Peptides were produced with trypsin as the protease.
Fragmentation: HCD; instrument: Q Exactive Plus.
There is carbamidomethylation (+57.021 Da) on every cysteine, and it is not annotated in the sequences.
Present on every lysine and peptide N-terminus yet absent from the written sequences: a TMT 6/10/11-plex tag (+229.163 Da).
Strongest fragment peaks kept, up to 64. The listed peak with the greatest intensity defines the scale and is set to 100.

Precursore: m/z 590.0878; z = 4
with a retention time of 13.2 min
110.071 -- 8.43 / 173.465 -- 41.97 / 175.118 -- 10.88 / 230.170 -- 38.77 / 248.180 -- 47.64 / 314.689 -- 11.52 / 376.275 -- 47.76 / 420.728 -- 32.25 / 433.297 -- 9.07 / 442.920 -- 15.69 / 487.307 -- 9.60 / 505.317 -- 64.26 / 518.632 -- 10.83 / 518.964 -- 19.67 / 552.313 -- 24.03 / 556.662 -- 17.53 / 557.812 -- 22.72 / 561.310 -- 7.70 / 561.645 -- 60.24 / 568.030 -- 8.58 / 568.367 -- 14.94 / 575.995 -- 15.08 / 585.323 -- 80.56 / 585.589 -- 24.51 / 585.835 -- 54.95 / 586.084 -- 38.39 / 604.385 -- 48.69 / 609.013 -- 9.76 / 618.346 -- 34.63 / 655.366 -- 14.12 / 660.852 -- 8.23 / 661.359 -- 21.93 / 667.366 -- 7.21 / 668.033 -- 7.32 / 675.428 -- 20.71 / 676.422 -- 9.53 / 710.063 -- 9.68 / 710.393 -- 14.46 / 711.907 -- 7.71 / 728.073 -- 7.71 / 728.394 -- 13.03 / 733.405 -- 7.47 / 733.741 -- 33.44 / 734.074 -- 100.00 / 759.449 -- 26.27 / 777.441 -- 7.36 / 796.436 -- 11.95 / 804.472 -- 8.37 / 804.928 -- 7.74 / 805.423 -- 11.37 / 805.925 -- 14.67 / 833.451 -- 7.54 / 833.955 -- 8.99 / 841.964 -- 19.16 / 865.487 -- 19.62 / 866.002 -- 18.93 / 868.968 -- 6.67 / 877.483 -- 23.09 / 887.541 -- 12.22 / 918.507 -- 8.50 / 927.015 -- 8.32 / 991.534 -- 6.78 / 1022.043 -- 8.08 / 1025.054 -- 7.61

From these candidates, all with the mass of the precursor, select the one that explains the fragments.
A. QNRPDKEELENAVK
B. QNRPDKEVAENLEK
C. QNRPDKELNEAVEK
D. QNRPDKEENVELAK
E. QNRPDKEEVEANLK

The answer is C.

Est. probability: 0.99
Explained peaks: 230.17: tag ion | 314.69: b3²⁺ | 376.28: y1 | 420.73: b5²⁺ | 442.92: b7³⁺ | 487.31: y2-H2O | 505.32: y2 | 518.63: b9³⁺ | 518.96: b9³⁺ M+1 | 561.65: b10³⁺ | 585.32: b11³⁺ | 585.59: precursor-H2O⁴⁺ | 585.84: precursor-NH3⁴⁺ | 586.08: precursor-NH3⁴⁺ M+1 | 604.39: y3 | 618.35: b12³⁺ | 655.37: b7-NH3²⁺ | 661.36: b13³⁺ | 675.43: y4 | 711.91: b8-NH3²⁺ | 759.45: y9²⁺ | 777.44: b9²⁺ | 833.45: b10-NH3²⁺ | 833.96: b10-NH3²⁺ M+1 | 841.96: b10²⁺ | 865.49: y11²⁺ | 868.97: b11-NH3²⁺ | 877.48: b11²⁺ | 918.51: y6 | 927.02: b12²⁺ | 991.53: b13²⁺